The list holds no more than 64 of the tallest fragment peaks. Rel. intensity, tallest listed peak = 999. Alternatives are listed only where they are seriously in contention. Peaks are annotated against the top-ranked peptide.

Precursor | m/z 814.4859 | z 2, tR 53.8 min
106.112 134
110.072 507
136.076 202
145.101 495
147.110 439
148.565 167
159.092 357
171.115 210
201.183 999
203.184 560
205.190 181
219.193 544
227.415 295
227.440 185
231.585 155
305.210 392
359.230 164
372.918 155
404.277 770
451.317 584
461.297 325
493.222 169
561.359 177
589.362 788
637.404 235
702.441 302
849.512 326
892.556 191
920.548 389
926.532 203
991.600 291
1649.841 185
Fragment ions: 589.362 b3; 404.277 b1; 451.317 y1; 305.210 cleaved tag; 920.548 b6; 159.092 immonium W; 849.512 b5; 461.297 b2; 702.441 b4; 991.600 b7; 637.404 y2; 926.532 y5; 892.556 a6; 561.359 a3
Top hit: (+304.21)-VGQIFAAWK(+304.21)
Confidence: 80%
Also possible: (+304.21)-VGQLFAAWK(+304.21) - 20%
Observed mass: 1626.957 Da

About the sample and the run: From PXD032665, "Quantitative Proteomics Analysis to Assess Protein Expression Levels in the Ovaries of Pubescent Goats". Sample origin: Capra hircus. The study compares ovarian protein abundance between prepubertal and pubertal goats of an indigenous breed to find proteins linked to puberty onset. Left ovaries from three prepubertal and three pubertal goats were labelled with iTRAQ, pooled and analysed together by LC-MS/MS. Recorded for this sample: strain: Anhui white goat; material: ovary; itraq mix: prepubertal and pubertal ovaries. Proteins were proteolysed with trypsin. What were the spectra measured on? Q Exactive HF.